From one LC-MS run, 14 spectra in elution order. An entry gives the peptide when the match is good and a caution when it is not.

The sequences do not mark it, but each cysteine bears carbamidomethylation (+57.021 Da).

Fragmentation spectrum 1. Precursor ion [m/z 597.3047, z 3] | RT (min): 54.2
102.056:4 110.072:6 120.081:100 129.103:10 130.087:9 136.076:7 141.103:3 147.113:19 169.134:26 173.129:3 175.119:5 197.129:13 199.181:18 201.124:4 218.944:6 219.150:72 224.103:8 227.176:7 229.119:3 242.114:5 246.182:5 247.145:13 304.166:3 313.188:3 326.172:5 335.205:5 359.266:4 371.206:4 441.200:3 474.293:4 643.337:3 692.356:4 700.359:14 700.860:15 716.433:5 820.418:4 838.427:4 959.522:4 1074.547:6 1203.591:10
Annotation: 147.113 = y1, 246.182 = y2, 359.266 = y3, 474.293 = y4, 716.433 = y5, 959.522 = y7, 1074.547 = y8, 1203.591 = y9, 700.359 = y11(2+), 247.145 = b2, 304.166 = b3, 129.103 = y1-18, 130.087 = y1-17, 219.150 = a2, 169.134 = internal PV-28, 197.129 = internal PV, 201.124 = internal VE-28, 224.103 = internal GSP-18, 229.119 = internal VE, 242.114 = internal GSP, 326.172 = internal PVE, 441.200 = internal PVED, 102.056 = immonium E, 120.081 = immonium F, 700.860 = y11(2+) 13C
Interpretation: FVGSPVEDNEK(+114.04)DLVK (prob. 99%)
Precursor error: +1.6 ppm
Cleavages seen: 11 of 14

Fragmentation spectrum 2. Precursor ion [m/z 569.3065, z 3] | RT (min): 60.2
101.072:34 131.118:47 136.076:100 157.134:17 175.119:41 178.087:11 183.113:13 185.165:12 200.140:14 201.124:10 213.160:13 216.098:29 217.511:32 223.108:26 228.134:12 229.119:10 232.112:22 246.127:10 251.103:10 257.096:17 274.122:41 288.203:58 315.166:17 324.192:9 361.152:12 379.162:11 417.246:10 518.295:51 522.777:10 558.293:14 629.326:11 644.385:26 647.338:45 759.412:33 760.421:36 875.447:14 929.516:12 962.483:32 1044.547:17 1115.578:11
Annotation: 175.119 = y1, 288.203 = y2, 644.385 = y4, 759.412 = y5, 929.516 = y7, 1044.547 = y8, 522.777 = y8(2+), 1115.578 = y9, 558.293 = y9(2+), 251.103 = b2, 379.162 = b3, 361.152 = b3-18, 223.108 = a2, 185.165 = internal VL-28, 200.140 = internal QV-28, 201.124 = internal LD-28, 213.160 = internal VL, 216.098 = internal SQ, 228.134 = internal QV, 229.119 = internal LD, 315.166 = internal SQV, 101.072 = immonium Q, 136.076 = immonium Y
Interpretation: YSQVLAN(+0.98)GLDNK(+114.04)LR (prob. 90%)
Precursor error: +10.6 ppm
Cleavages seen: 9 of 13

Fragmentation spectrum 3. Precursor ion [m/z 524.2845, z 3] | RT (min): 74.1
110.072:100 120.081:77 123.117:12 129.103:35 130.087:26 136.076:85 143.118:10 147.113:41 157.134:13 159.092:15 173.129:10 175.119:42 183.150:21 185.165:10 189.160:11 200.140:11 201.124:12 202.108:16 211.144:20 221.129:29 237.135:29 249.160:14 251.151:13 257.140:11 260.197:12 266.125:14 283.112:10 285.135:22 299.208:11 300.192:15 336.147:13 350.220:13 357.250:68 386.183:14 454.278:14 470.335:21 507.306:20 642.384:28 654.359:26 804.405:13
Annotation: 147.113 = y1, 260.197 = y2, 357.250 = y3, 470.335 = y4, 642.384 = y6, 129.103 = y1-18, 130.087 = y1-17, 283.112 = a2, 136.076 = immonium Y
Interpretation: M(+15.99)YK(+114.04)VYLGDIPLK via the M+1 peak (prob. 85%)
Cleavages seen: 5 of 11

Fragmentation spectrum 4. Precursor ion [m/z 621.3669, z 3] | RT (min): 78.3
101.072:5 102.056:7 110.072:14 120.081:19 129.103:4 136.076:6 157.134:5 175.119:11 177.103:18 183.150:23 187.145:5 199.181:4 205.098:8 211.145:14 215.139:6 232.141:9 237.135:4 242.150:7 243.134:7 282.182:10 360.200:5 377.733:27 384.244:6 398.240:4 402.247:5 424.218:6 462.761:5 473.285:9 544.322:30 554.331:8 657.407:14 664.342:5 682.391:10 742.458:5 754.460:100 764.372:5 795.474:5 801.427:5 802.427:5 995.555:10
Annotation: 175.119 = y1, 232.141 = y2, 360.200 = y3, 473.285 = y4, 544.322 = y5, 657.407 = y6, 754.460 = y7, 377.733 = y7(2+), 554.331 = b4, 682.391 = b5, 795.474 = b6, 398.240 = b6(2+), 462.761 = b7(2+), 995.555 = b8, 424.218 = b3-17, 183.150 = internal IP-28, 211.145 = internal IP, 215.139 = internal IE-28, 242.150 = internal IQ, 243.134 = internal IE, 282.182 = internal AIP, 101.072 = immonium Q, 102.056 = immonium E
Interpretation: PTK(+114.04)IQIEAIPLALQGR (prob. 99%)
Precursor error: +0.2 ppm
Cleavages seen: 12 of 15

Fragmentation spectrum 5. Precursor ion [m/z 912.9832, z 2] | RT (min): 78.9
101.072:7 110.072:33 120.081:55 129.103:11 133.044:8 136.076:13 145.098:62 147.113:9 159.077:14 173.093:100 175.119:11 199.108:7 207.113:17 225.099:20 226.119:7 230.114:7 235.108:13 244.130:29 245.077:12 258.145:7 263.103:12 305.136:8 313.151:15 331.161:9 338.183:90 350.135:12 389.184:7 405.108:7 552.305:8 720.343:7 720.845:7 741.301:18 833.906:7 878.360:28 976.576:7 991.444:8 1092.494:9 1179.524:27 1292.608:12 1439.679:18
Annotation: -
Interpretation: none found

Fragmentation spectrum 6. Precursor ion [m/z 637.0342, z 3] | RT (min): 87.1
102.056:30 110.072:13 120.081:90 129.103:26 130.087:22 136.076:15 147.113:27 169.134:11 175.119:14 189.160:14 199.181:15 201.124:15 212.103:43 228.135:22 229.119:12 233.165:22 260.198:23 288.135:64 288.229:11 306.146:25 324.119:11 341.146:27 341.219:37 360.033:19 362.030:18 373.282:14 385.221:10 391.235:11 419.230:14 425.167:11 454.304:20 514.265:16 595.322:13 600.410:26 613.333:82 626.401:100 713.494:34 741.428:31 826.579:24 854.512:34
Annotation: 147.113 = y1, 260.198 = y2, 373.282 = y3, 600.410 = y5, 713.494 = y6, 826.579 = y7, 385.221 = b3, 514.265 = b4, 613.333 = b5, 129.103 = y1-18, 130.087 = y1-17, 595.322 = b5-18, 341.146 = internal PNE, 341.219 = internal LIN, 454.304 = internal LINL, 102.056 = immonium E
Interpretation: K(+114.04)AAEVPNEELINLLLK via the M+1 peak (prob. 99%)
Cleavages seen: 9 of 15

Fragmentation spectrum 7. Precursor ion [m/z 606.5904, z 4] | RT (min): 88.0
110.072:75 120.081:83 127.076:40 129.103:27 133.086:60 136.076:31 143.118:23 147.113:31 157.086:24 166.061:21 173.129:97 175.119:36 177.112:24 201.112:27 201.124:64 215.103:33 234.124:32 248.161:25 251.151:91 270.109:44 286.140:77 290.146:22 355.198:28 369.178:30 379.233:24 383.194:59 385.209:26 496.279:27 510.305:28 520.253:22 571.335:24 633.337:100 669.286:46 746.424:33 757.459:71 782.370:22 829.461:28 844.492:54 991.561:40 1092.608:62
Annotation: 147.113 = y1, 248.161 = y2, 757.459 = y6, 379.233 = y6(2+), 844.492 = y7, 991.561 = y8, 496.279 = y8(2+), 1092.608 = y9, 251.151 = b2, 520.253 = b5, 633.337 = b6, 746.424 = b7, 129.103 = y1-18, 201.124 = y4-17(2+), 829.461 = b8-18, 215.103 = internal VD, 270.109 = internal PGD, 286.140 = internal GDL, 383.194 = internal PGDL, 385.209 = internal VVDA, 510.305 = internal PK(+114.04)AV, 110.072 = immonium H, 120.081 = immonium F
Interpretation: LHPGDLITVVDAVTFSPK(+114.04)AVTK via the M+1 peak (prob. 90%)
Cleavages seen: 10 of 21

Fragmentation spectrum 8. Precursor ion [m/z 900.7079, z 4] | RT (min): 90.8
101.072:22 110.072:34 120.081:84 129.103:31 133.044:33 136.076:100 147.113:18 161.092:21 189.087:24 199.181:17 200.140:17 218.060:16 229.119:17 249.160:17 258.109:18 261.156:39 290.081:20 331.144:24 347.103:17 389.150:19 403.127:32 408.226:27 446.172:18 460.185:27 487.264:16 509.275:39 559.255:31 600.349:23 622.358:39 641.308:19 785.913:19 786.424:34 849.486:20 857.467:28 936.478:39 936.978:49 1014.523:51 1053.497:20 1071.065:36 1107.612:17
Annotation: 147.113 = y1, 261.156 = y2, 408.226 = y3, 509.275 = y4, 622.358 = y5, 849.486 = y7, 189.087 = b2, 1053.497 = b10, 641.308 = b12(2+), 129.103 = y1-18, 258.109 = b3-18, 161.092 = a2, 229.119 = internal VE, 101.072 = immonium Q, 110.072 = immonium H, 120.081 = immonium F, 136.076 = immonium Y
Interpretation: STSLNDHLGQVEYIFSDK(+114.04)TGTLTQNILTFNK via the M+1 peak (prob. 90%)
Cleavages seen: 9 of 30

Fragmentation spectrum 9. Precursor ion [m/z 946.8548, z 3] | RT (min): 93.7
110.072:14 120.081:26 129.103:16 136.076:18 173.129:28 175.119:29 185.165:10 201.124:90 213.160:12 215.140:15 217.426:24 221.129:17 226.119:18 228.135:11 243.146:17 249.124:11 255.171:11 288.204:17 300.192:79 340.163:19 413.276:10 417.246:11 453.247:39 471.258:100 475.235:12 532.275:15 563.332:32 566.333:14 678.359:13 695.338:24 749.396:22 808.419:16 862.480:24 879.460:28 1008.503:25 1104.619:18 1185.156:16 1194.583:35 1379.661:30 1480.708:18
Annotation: 175.119 = y1, 563.332 = y5, 678.359 = y6, 749.396 = y7, 862.480 = y8, 1104.619 = y9, 471.258 = b3, 453.247 = b3-18, 566.333 = b9-18(2+), 201.124 = a2, 226.119 = internal PQ, 228.135 = internal NL, 340.163 = internal PQN, 120.081 = immonium F
Interpretation: DLK(+114.04)PQNLLINTEGAIK(+114.04)LADFGLAR (prob. 40%)

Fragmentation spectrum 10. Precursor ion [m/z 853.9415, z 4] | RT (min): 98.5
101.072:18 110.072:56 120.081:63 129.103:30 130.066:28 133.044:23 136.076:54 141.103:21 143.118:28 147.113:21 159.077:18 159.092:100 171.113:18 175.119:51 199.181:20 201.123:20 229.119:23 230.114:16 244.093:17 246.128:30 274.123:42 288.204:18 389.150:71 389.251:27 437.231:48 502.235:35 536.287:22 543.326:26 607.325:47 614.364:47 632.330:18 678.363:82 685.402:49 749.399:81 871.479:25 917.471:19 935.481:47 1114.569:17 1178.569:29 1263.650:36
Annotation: 175.119 = y1, 288.204 = y2, 389.251 = y3, 536.287 = y4, 607.325 = y5, 678.363 = y6, 749.399 = y7, 1178.569 = y10, 437.231 = b3, 935.481 = b8, 1263.650 = b12, 632.330 = b12(2+), 543.326 = y5-64, 614.364 = y6-64, 685.402 = y7-64, 871.479 = y8-64, 1114.569 = y10-64, 917.471 = b8-18, 159.077 = internal TG, 201.123 = internal IS, 229.119 = internal LD, 230.114 = internal TGA, 244.093 = internal DQ, 246.128 = internal IC-28, 274.123 = internal IC, 389.150 = internal CLD, 502.235 = internal ICLD, 101.072 = immonium Q, 110.072 = immonium H, 133.044 = immonium C(cam), 159.092 = immonium W
Interpretation: IWHPNISSVTGAICLDILK(+114.04)DQWAAAM(+15.99)TLR via the M+2 peak (prob. 90%)
Cleavages seen: 11 of 28

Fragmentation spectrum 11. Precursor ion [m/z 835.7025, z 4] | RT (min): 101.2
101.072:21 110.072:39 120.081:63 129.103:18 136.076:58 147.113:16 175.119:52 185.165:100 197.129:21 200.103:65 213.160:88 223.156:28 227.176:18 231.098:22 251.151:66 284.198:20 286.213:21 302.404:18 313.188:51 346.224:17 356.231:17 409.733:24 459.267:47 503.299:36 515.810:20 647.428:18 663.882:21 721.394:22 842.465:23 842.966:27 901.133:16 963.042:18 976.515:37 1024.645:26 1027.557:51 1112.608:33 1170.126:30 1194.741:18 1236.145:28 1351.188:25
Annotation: 175.119 = y1, 663.882 = y12(2+), 721.394 = y13(2+), 842.465 = y14(2+), 963.042 = y16(2+), 1027.557 = y17(2+), 1112.608 = y19(2+), 1170.126 = y20(2+), 213.160 = b2, 284.198 = b3, 185.165 = a2, 313.188 = internal LAQ, 101.072 = immonium Q, 842.966 = y14(2+) 13C
Interpretation: VLAQLLTEMDGIEQLK(+114.04)DVTILAATNRPDR via the M+2 peak (prob. 90%)
Cleavages seen: 10 of 28

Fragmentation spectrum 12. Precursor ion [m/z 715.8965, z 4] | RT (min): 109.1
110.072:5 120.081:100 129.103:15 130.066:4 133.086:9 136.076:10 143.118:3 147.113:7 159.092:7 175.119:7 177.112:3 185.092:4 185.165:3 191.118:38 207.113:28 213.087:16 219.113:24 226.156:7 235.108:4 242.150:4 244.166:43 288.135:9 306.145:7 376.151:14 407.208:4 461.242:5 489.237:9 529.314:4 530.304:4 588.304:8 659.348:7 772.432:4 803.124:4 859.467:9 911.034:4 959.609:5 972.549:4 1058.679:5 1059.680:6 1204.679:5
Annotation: 147.113 = y1, 244.166 = y2, 529.314 = y4, 803.124 = y20(3+), 219.113 = b2, 306.145 = b3, 129.103 = y1-18, 226.156 = y2-18, 288.135 = b3-18, 191.118 = a2, 185.092 = internal PD-28, 207.113 = internal SF-28, 213.087 = internal PD, 235.108 = internal SF, 242.150 = internal IQ, 376.151 = internal PDY, 489.237 = internal PDYL, 588.304 = internal PDYLV, 120.081 = immonium F, 136.076 = immonium Y, 159.092 = immonium W
Interpretation: FASFPDYLVIQIKKFTFGLDWVPK via the M+1 peak (prob. 60%); else FASFPEYLVVQIKKFTFGLDWVPK via the M+1 peak (prob. 30%)
More than one sequence is compatible with the scan.

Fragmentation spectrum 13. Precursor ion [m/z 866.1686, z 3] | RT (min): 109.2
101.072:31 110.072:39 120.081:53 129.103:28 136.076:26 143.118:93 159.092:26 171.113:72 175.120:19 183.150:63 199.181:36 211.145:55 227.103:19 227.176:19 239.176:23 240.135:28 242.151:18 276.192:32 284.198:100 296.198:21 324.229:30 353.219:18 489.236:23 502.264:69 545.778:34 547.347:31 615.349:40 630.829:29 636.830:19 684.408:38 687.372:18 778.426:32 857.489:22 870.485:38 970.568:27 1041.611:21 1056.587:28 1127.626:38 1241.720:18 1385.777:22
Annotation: 175.120 = y1, 502.264 = y4, 615.349 = y5, 857.489 = y6, 970.568 = y7, 1041.611 = y8, 1241.720 = y10, 1385.777 = y12, 240.135 = b3, 353.219 = b4, 684.408 = b7, 1056.587 = y20-18(2+), 242.151 = internal ALG, 324.229 = internal PIL, 120.081 = immonium F
Interpretation: AAPILFASAALALGSSLALK(+114.04)LPETR via the M+1 peak (prob. 90%)
Cleavages seen: 11 of 24

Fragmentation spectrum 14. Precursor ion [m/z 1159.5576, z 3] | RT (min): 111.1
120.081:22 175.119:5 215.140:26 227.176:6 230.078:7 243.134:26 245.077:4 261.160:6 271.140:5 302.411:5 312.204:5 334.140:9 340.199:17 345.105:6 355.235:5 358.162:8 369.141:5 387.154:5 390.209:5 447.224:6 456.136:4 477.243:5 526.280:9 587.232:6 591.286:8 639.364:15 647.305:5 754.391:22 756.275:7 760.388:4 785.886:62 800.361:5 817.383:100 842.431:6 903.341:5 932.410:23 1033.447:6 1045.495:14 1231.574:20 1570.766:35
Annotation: 175.119 = y1, 390.209 = y3, 477.243 = y4, 591.286 = y5, 817.383 = y7, 932.410 = y8, 1045.495 = y9, 1231.574 = y10, 1570.766 = y12, 785.886 = y12(2+), 842.431 = y13(2+), 243.134 = b2, 358.162 = b3, 587.232 = b5, 1033.447 = b9, 800.361 = y7-17, 756.275 = b7-17, 903.341 = b8-17, 215.140 = a2, 227.176 = internal LL, 230.078 = internal DN, 245.077 = internal ED, 261.160 = internal FL, 312.204 = internal PK(+114.04)-28, 334.140 = internal GEF, 340.199 = internal PK(+114.04), 345.105 = internal DND, 387.154 = internal EAAD, 447.224 = internal GEFL, 526.280 = internal PK(+114.04)W, 639.364 = internal LPK(+114.04)W, 754.391 = internal PK(+114.04)WLD, 120.081 = immonium F
Interpretation: IEDNDGEFLLIEAADFLPK(+114.04)WLDPENSTNR via the M+1 peak (prob. 95%)
Cleavages seen: 14 of 28

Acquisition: Material from Homo sapiens was analysed. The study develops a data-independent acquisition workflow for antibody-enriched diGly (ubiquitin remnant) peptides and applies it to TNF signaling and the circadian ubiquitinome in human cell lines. Recorded for this sample: strain: U2OS; material: cells; treatment: MG132 (proteasome inhibitor); dose: 10 µM; time: 4 h; medium: DMEM with 10% fetal bovine serum; extract: diGly (K-ε-GG) antibody enrichment; fraction: pool P1. Proteolytic enzyme: trypsin. Instrument and fragmentation method: Q Exactive, HCD.